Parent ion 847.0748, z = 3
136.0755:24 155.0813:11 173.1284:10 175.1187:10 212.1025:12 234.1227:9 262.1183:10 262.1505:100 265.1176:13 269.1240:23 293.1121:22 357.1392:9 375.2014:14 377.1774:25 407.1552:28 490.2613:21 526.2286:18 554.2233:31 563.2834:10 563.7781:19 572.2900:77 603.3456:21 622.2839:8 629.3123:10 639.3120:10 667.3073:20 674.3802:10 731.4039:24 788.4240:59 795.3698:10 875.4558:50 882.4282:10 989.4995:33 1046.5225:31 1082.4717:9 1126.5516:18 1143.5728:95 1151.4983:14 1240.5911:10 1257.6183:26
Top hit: YENFIQTDASINPGNSGGALIDSR [99%]
Mods: none; Chemical formula: C108H167N31O40; Precursor mass error: +1.5 ppm; Measured neutral mass: 2538.203 Da; Order not fixed by the main ion series: Y1-E2, T7-A9, S10-I11
Assignments:
136.0755 24 imm(Y)
155.0813 11 int PG
173.1284 10 n/a
175.1187 10 y1
212.1025 12 int NP
234.1227 9 int NF-CO
262.1183 10 int NF
262.1505 100 y2
265.1176 13 a2
269.1240 23 int NPG
293.1121 22 b2
357.1392 9 n/a
375.2014 14 int NFI
377.1774 25 y3
407.1552 28 b3
490.2613 21 y4
526.2286 18 a4
554.2233 31 b4
563.2834 10 y12-H2O 2+
563.7781 19 y12-NH3 2+
572.2900 77 y12 2+
603.3456 21 y5
622.2839 8 n/a
629.3123 10 y13 2+
639.3120 10 a5
667.3073 20 b5
674.3802 10 y6
731.4039 24 y7
788.4240 59 y8
795.3698 10 b6
875.4558 50 y9
882.4282 10 n/a
989.4995 33 y10
1046.5225 31 y11
1082.4717 9 b9
1126.5516 18 y12-NH3
1143.5728 95 y12
1151.4983 14 b10-H2O
1240.5911 10 y13-NH3
1257.6183 26 y13

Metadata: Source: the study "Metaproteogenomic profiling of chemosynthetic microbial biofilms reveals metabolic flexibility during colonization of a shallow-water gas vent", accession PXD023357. Recorded for this sample: organism: microbial mat metagenome (Epsilon- and Gammaproteobacteria); material: filamentous microbial biofilm; setting: shallow-water marine gas vent, about 3 m depth; extract: total protein, Laemmli buffer and urea, in-gel trypsin digest; method: label-free nanoLC-MS/MS, C18, Q Exactive HF, data-dependent acquisition. The protease used was trypsin.